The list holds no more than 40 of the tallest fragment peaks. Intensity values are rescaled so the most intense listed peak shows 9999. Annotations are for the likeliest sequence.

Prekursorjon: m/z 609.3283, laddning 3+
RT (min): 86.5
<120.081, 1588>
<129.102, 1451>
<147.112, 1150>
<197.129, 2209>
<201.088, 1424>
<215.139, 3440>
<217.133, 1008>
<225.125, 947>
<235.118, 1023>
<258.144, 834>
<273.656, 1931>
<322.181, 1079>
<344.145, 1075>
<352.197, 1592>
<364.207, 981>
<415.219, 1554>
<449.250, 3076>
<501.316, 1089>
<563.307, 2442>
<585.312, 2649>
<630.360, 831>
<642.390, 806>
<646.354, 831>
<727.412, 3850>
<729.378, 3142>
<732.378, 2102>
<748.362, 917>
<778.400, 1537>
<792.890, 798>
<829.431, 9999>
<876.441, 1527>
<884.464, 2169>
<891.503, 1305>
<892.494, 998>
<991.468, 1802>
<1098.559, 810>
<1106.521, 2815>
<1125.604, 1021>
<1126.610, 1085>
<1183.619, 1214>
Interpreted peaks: 585.31: y5; 732.38: y6 +F; 829.43: y7 +P; 415.22: y7++; 1183.62: y11; 352.20: b3 +HTL; 449.25: b4 +P; 225.13: b4++; 273.66: b5++ +P; 322.18: b6++ +P; 884.46: b9 +PSG; 729.38: y14-NH3++; 197.13: internal TL-H2O; 215.14: internal TL; 258.14: internal SGL; 120.08: immonium F
Interpretation: HTLPPPPSGLPFNAQPR
Estimated confidence: 0.99
Elemental formula: C84H128N24O22; Calculated mass: 1824.9635 Da; Share of listed intensity explained: 55%; Cleavages seen: 8 of 16; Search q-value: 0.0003; Protein match: U2 snRNP-associated SURP motif-containing protein (U2SURP, O15042); Taxon: Homo sapiens; Measured neutral mass: 1824.963 Da; Cleavage: one end was not made by the enzyme

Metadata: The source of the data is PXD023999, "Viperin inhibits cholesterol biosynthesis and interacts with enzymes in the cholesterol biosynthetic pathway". Derived from Homo sapiens. The sample: strain: HEK293T; material: cells; genotype: 3x-FLAG empty vector; treatment: anti-FLAG pull-down; extract: anti-FLAG immunoprecipitation. The protease used was trypsin. The instrument was Orbitrap Fusion, and the fragmentation method was HCD.